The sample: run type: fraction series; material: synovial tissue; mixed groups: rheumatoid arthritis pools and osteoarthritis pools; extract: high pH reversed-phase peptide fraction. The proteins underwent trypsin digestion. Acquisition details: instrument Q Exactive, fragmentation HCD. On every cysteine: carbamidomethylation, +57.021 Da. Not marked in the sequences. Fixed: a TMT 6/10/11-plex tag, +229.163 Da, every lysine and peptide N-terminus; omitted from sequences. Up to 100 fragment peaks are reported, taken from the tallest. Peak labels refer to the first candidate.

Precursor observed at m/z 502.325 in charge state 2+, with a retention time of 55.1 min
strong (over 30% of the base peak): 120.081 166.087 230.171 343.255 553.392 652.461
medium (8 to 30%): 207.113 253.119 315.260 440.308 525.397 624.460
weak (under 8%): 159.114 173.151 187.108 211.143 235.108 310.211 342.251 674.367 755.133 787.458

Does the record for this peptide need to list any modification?
No.

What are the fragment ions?
166.09  y1
253.12  y2
343.26  b1
440.31  b2
553.39  b3
652.46  b4
235.11  y2-H2O
315.26  a1
525.40  a3
159.11  VS-CO internal
187.11  VS internal
211.14  PL internal
310.21  PLV internal
120.08  imm. F
230.17  cleaved tag

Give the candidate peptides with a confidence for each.
1) LPLVVSF (prob. 99%)

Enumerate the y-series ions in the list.
y1 and y2.